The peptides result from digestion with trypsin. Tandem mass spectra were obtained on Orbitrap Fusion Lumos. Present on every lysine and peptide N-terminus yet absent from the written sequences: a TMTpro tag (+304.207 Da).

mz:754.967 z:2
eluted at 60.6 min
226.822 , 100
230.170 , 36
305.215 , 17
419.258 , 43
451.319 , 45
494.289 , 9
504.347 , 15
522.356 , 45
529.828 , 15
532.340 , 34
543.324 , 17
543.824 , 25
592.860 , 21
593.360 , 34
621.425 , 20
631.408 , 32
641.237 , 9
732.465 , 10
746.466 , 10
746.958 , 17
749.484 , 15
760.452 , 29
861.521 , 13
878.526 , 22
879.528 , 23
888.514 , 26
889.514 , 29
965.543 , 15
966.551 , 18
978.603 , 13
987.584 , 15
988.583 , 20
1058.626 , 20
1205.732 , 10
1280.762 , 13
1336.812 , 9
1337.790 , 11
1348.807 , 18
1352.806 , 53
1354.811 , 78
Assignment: NLVQ(deam)QVAK
Chance of being right: 99%
Could also be: -
Molecular formula: C55[13C]14H119N13[15N]4O19; Monoisotopic mass: 1507.9219 Da; Matched intensity: 44%; Cleavages seen: 7 of 7; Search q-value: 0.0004; Order not shown by the fragments: none
Fragment assignments: 451.319 is y1, 522.356 is y2, 419.258 is b1, 532.340 is b2, 631.408 is b3, 760.452 is b4, 889.514 is b5 iso1, 888.514 is b5, 879.528 is y5 iso1, 878.526 is y5, 1058.626 is b7, 621.425 is y3, 305.215 is cleaved tag, 749.484 is y4, 987.584 is b6, 504.347 is a2, 732.465 is y4-NH3